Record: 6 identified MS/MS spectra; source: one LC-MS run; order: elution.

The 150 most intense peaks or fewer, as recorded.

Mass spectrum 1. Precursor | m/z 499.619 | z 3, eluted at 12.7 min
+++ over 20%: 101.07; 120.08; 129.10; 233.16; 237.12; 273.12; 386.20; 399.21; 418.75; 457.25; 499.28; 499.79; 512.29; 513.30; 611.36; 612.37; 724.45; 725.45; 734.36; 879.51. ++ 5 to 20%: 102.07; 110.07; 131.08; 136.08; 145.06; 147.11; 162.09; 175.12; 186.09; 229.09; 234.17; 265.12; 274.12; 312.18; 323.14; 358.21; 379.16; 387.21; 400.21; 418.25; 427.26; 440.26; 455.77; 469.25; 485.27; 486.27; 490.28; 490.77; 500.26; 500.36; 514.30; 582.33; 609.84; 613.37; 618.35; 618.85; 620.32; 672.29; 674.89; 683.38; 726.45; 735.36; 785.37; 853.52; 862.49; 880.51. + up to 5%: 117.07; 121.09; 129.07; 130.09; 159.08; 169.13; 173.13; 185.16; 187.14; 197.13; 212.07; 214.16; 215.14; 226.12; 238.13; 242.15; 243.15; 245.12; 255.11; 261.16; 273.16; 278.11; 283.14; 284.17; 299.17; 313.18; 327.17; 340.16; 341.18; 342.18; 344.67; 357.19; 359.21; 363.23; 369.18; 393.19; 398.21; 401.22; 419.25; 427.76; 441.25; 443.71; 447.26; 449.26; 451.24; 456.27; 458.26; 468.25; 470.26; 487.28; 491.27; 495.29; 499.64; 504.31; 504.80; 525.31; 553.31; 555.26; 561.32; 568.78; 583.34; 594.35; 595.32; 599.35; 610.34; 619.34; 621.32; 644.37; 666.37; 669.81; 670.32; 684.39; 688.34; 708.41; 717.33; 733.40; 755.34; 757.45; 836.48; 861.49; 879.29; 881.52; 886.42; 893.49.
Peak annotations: 110.07 -> imm H, 120.08 -> imm F, 121.09 -> imm F+i, 129.10 -> y1-18, 130.09 -> y1-17, 147.11 -> y1, 233.16 -> a2, 234.17 -> a2+i, 243.15 -> b2-18, 261.16 -> b2, 284.17 -> y2, 357.19 -> b3-18, 398.21 -> y3, 440.26 -> y8^2, 451.24 -> y4-18, 469.25 -> y4, 470.26 -> y4+i, 499.28 -> precursor^3, 504.31 -> y9^2, 504.80 -> y9^2+i, 561.32 -> y10^2, 582.33 -> y5, 583.34 -> y5+i, 609.84 -> y11-17^2, 610.34 -> y11-17^2+i, 618.35 -> y11^2, 618.85 -> y11^2+i, 666.37 -> y6-17, 674.89 -> y12^2, 683.38 -> y6, 684.39 -> y6+i, 861.49 -> y8-18, 862.49 -> y8-17, 879.51 -> y8, 880.51 -> y8+i, 881.52 -> y8+2i
Peptide candidates:
1) FINNKPVTIANHK at M+1 - 0.98
Modified residues: none; Intensity explained: 24%; Taxon: Cellulophaga lytica; Neutral mass: 1495.835 Da (M+1 peak)

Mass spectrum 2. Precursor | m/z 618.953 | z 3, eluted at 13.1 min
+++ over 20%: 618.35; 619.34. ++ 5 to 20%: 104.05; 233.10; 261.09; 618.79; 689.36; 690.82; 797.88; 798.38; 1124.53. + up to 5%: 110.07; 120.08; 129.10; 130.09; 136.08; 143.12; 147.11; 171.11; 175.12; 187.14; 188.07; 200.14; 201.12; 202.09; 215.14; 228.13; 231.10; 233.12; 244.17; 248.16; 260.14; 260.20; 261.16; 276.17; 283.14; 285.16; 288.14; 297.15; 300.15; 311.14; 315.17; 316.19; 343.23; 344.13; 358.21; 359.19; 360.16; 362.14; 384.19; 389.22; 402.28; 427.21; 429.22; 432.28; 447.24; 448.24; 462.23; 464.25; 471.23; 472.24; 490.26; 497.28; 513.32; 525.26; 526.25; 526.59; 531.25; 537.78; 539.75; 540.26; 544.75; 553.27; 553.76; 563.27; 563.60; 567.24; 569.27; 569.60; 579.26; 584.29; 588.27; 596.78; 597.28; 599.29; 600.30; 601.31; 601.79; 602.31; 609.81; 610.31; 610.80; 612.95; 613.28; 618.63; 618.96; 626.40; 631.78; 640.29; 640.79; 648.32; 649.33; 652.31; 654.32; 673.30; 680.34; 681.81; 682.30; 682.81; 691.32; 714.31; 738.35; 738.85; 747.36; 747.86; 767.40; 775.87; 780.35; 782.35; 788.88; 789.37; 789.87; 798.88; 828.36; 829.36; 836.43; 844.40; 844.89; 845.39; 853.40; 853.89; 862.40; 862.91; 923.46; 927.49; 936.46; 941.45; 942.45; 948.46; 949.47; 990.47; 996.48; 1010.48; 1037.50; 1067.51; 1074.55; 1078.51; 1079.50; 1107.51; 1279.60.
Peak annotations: 104.05 -> imm M, 110.07 -> imm H, 175.12 -> y1, 187.14 -> internal TL-28, 200.14 -> internal IN-28, 215.14 -> internal TL, 228.13 -> internal IN, 231.10 -> internal ET, 233.10 -> a2, 261.09 -> b2, 276.17 -> y2, 300.15 -> y5^2, 316.19 -> internal TLT, 344.13 -> b3-18, 362.14 -> b3, 462.23 -> y4, 471.23 -> y8^2, 539.75 -> y9^2, 540.26 -> y9^2+i, 588.27 -> y10-17^2, 596.78 -> y10^2, 597.28 -> y10^2+i, 599.29 -> y5, 612.95 -> precursor-18^3, 613.28 -> precursor-18^3+i, 631.78 -> y11-17^2, 640.29 -> y11^2, 640.79 -> y11^2+i, 681.81 -> y12-18^2, 682.30 -> y12-17^2, 682.81 -> y12-17^2+i, 690.82 -> y12^2, 691.32 -> y12^2+i, 714.31 -> y6, 738.35 -> y13-18^2, 738.85 -> y13-17^2, 747.36 -> y13^2, 747.86 -> y13^2+i, 788.88 -> y14-18^2, 789.37 -> y14-17^2, 789.87 -> y14-17^2+i, 797.88 -> y14^2, 798.38 -> y14^2+i, 798.88 -> y14^2+2i, 828.36 -> y7, 853.40 -> y15-18^2, 853.89 -> y15-18^2+i, 862.40 -> y15^2, 862.91 -> y15^2+i, 941.45 -> y8, 942.45 -> y8+i, 1078.51 -> y9, 1079.50 -> y9+i
Peptide candidates:
1) METLTSNHINDHGETR - 0.99
Modified residues: none; Intensity explained: 30%; Taxon: Cellulophaga lytica; Neutral mass: 1853.837 Da; Cleavage: one end was not made by the enzyme

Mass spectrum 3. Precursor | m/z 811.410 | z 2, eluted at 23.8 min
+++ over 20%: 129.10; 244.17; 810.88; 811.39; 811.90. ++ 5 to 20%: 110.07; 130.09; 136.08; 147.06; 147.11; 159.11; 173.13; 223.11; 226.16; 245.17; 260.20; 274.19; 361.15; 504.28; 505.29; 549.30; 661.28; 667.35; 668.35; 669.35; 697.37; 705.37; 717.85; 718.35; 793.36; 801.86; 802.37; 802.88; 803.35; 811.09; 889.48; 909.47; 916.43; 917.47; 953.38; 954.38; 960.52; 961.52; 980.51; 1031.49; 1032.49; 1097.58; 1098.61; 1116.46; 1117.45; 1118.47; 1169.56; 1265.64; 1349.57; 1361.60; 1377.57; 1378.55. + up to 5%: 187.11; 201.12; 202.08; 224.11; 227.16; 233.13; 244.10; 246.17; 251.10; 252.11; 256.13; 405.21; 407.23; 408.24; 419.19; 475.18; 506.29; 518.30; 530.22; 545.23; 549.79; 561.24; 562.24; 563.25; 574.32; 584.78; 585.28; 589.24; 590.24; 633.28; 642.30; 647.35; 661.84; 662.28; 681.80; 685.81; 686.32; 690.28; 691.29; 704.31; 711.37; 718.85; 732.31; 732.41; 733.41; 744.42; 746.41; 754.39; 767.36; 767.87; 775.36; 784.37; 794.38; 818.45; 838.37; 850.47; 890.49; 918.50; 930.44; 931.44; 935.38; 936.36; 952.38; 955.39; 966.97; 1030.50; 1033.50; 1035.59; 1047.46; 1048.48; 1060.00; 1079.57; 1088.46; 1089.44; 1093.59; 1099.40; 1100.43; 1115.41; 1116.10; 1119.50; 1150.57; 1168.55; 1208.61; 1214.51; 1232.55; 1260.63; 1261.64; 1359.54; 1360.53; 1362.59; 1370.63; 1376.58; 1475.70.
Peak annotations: 110.07 -> imm H, 129.10 -> y1-18, 130.09 -> y1-17, 136.08 -> imm Y, 147.11 -> y1, 159.11 -> a2, 187.11 -> b2, 260.20 -> y2, 361.15 -> b3, 475.18 -> internal C[+71.0371]YH, 549.30 -> y10^2, 549.79 -> y10^2+i, 574.32 -> y5, 633.28 -> a5, 661.28 -> b5, 662.28 -> b5+i, 705.37 -> y6, 717.85 -> y12^2, 718.35 -> y12^2+i, 718.85 -> y12^2+2i, 732.31 -> b6, 802.37 -> precursor-17^2, 802.88 -> precursor-17^2+i, 803.35 -> b7, 818.45 -> y7, 889.48 -> y8, 890.49 -> y8+i, 916.43 -> b8, 960.52 -> y9, 961.52 -> y9+i, 1047.46 -> b9, 1079.57 -> y10-18, 1097.58 -> y10, 1232.55 -> b11, 1260.63 -> y11, 1261.64 -> y11+i, 1361.60 -> b12, 1362.59 -> b12+i
Peptide candidates:
1) SVC[+71.0371]YHAAIMANEIK at M+1 - 0.90
Taxon: Cellulophaga lytica; Neutral mass: 1620.805 Da (M+1 peak)

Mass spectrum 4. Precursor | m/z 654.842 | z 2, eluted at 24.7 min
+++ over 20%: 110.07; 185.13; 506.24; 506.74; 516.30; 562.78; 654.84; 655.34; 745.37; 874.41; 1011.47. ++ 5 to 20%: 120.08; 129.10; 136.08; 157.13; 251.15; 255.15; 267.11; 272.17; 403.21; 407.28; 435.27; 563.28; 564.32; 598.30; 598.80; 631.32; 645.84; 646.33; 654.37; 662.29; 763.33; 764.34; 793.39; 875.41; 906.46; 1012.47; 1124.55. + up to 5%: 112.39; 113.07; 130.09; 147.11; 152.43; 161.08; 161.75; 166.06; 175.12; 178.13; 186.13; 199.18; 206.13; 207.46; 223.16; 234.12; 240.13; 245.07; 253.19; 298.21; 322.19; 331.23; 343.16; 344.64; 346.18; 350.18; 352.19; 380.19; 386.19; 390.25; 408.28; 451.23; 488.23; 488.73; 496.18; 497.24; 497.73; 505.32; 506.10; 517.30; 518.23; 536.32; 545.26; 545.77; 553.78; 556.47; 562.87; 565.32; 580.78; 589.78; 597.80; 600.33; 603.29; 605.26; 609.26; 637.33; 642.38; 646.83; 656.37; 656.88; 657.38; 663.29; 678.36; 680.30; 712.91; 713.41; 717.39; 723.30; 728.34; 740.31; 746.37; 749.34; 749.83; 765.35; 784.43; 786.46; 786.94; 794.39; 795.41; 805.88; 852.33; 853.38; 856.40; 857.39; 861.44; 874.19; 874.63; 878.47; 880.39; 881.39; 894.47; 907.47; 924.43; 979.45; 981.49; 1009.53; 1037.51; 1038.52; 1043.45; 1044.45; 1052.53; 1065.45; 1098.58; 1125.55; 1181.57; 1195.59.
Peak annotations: 110.07 -> imm H, 157.13 -> a2, 175.12 -> y1, 185.13 -> b2, 186.13 -> b2+i, 223.16 -> internal LH-28, 251.15 -> internal LH, 255.15 -> y2-17, 267.11 -> internal HE, 272.17 -> y2, 298.21 -> b3, 322.19 -> internal ALH, 343.16 -> internal NDL, 380.19 -> internal LHE, 386.19 -> y3-17, 403.21 -> y3, 407.28 -> a4, 408.28 -> a4+i, 435.27 -> b4, 451.23 -> internal ALHE, 496.18 -> internal HEND, 497.24 -> y8-18^2, 497.73 -> y8-17^2, 506.24 -> y8^2, 506.74 -> y8^2+i, 516.30 -> y4, 517.30 -> y4+i, 536.32 -> a5, 553.78 -> y9-18^2, 562.78 -> y9^2, 563.28 -> y9^2+i, 564.32 -> b5, 565.32 -> b5+i, 589.78 -> y10-17^2, 598.30 -> y10^2, 598.80 -> y10^2+i, 631.32 -> y5, 645.84 -> precursor-18^2, 646.33 -> precursor-17^2, 654.84 -> precursor^2, 655.34 -> precursor^2+i, 678.36 -> b6, 728.34 -> y6-17, 745.37 -> y6, 746.37 -> y6+i, 793.39 -> b7, 794.39 -> b7+i, 856.40 -> y7-18, 857.39 -> y7-17, 874.41 -> y7, 875.41 -> y7+i, 878.47 -> a8, 906.46 -> b8, 907.47 -> b8+i, 1011.47 -> y8, 1012.47 -> y8+i, 1037.51 -> b9, 1124.55 -> y9, 1125.55 -> y9+i, 1195.59 -> y10
Peptide candidates:
1) LALHENDLMPR - 0.99
Modified residues: none; Intensity explained: 80%; Taxon: Cellulophaga lytica; Neutral mass: 1307.669 Da; Cleavage: one end was not made by the enzyme

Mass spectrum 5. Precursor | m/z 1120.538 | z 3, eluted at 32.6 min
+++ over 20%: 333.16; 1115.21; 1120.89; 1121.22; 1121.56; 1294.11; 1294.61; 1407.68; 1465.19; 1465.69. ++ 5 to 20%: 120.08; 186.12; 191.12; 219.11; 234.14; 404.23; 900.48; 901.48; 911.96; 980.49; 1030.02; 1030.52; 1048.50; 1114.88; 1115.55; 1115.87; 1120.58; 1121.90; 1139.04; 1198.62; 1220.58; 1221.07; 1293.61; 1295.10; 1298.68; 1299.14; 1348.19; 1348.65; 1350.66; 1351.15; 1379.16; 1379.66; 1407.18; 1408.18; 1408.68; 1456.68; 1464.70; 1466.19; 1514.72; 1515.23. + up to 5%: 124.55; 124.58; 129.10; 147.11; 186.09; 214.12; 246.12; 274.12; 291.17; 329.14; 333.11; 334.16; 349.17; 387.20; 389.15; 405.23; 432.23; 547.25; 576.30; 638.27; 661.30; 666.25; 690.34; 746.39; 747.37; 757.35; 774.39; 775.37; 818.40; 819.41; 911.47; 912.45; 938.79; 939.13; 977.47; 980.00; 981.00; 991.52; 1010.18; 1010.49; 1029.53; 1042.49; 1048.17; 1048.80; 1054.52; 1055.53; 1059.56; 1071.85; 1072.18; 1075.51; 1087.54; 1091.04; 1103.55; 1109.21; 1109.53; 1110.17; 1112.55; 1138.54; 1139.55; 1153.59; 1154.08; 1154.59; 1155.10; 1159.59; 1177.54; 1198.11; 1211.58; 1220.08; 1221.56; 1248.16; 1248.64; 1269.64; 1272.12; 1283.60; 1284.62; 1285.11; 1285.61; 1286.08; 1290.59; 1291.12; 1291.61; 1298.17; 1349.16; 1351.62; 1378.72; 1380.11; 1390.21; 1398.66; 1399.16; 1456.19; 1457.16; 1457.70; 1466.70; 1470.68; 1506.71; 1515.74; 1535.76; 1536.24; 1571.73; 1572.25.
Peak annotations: 120.08 -> imm F, 129.10 -> y1-18, 147.11 -> y1, 191.12 -> a2, 219.11 -> b2, 234.14 -> y2, 329.14 -> internal NVD, 333.16 -> b3, 334.16 -> b3+i, 349.17 -> y3, 404.23 -> a4, 405.23 -> a4+i, 432.23 -> b4, 547.25 -> b5, 576.30 -> y5, 661.30 -> b7, 690.34 -> y6, 746.39 -> a8, 757.35 -> b8-17, 774.39 -> b8, 900.48 -> y8, 901.48 -> y8+i, 911.47 -> y17^2, 980.00 -> y18^2, 1029.53 -> y19^2, 1138.54 -> y21^2, 1139.04 -> y21^2+i, 1139.55 -> y21^2+2i, 1159.59 -> y11, 1211.58 -> y22-17^2, 1220.08 -> y22^2, 1269.64 -> y12-18, 1284.62 -> y23-18^2, 1285.11 -> y23-18^2+i, 1285.61 -> y23-18^2+2i, 1293.61 -> y23^2, 1294.11 -> y23^2+i, 1294.61 -> y23^2+2i, 1295.10 -> y23^2+3i, 1398.66 -> y26-17^2, 1399.16 -> y26-17^2+i, 1407.18 -> y26^2, 1456.19 -> y27-17^2, 1456.68 -> b27^2, 1464.70 -> y27^2
Peptide candidates:
1) FANVDGGIFYCDVHGSRFSQTGTPLNQVDSK - 0.90
Taxon: Cellulophaga lytica; Neutral mass: 3358.592 Da

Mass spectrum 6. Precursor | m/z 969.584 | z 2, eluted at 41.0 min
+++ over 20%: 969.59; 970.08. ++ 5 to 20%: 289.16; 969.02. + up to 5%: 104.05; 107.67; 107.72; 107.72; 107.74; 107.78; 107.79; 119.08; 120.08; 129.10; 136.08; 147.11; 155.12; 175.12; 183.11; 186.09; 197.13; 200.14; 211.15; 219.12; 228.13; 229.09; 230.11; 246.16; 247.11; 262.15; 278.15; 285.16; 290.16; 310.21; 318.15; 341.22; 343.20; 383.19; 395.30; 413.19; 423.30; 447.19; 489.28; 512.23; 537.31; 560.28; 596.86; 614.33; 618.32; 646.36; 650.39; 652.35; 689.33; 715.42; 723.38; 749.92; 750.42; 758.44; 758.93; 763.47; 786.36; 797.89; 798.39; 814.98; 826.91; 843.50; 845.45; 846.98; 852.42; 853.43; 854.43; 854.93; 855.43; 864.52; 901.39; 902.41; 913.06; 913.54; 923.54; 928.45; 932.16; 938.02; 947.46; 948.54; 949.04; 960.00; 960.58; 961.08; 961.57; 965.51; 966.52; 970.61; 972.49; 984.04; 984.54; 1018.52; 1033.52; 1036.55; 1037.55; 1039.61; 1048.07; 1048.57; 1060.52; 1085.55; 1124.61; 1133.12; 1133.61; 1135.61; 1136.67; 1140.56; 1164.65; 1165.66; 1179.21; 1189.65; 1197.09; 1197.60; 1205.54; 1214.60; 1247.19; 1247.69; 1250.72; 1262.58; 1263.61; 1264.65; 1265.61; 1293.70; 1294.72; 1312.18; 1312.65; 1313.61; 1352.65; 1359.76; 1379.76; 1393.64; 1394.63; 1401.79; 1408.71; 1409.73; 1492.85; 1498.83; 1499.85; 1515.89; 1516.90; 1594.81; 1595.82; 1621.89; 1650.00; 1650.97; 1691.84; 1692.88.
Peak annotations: 175.12 -> y1, 211.15 -> b2, 289.16 -> y3, 290.16 -> y3+i, 310.21 -> b3, 383.19 -> internal PLDG, 395.30 -> a4, 423.30 -> b4, 596.86 -> y11^2, 614.33 -> y6, 749.92 -> y14-17^2, 750.42 -> y14-17^2+i, 758.44 -> y14^2, 758.93 -> y14^2+i, 814.98 -> y15^2, 864.52 -> y16^2, 923.54 -> y9, 960.58 -> precursor-18^2, 961.08 -> precursor-18^2+i, 969.59 -> precursor^2, 970.08 -> precursor^2+i, 1401.79 -> y13-17, 1498.83 -> y14-17, 1499.85 -> y14-17+i, 1650.00 -> b15
Peptide candidates:
1) IPVIPPELRPLVPLDGGR - 0.90
Modified residues: none; Intensity explained: 70%; Neutral mass: 1937.153 Da; Cleavage: one end was not made by the enzyme

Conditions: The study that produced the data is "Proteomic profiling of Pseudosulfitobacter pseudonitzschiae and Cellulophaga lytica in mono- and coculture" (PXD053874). The study covers Cellulophaga lytica and Pseudosulfitobacter pseudonitzschiae. The study examines how coculture on agar affects the proteomes of the marine bacteria Pseudosulfitobacter pseudonitzschiae SW and Cellulophaga lytica PlyA2, which interact through microbial hitchhiking. Monocultures of each strain and cocultures were grown on rich marine agar, with four biological replicate plates per condition, and analysed by label-free shotgun proteomics. The sample: material: cells from agar colonies; medium: RMAR agar (1.2% agar). Proteolytic enzyme: trypsin. Which instrument and fragmentation? Orbitrap Exploris 480 and HCD.